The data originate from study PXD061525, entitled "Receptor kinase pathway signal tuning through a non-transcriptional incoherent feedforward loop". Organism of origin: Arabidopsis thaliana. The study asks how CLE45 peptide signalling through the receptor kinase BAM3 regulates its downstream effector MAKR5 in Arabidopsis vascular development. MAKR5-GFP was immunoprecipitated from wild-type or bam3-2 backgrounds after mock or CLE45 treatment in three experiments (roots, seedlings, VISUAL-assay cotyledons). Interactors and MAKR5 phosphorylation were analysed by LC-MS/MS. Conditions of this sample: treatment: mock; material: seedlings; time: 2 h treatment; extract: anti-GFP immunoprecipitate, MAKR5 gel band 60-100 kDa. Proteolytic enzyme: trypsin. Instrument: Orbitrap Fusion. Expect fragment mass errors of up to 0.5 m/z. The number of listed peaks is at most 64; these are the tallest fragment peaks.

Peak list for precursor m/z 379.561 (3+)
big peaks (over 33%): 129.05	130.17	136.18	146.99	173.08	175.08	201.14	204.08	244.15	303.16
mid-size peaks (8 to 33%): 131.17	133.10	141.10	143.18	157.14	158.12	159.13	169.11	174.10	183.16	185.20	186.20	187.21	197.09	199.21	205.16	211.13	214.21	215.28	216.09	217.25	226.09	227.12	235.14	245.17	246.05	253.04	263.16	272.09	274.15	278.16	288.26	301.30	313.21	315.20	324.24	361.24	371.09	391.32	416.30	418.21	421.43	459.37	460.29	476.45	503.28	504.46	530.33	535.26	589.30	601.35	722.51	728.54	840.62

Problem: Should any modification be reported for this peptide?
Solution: No.

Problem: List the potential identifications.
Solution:
1. SKYVGVSLVGK: 99%

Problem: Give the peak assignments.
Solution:
- 146.99: y1
- 204.08: y2
- 303.16: y3
- 416.30: y4
- 503.28: y5
- 216.09: b2
- 535.26: b5
- 418.21: b8^2
- 129.05: y1-H2O
- 361.24: b7^2 or b3-H2O
- 136.18: Imm-Y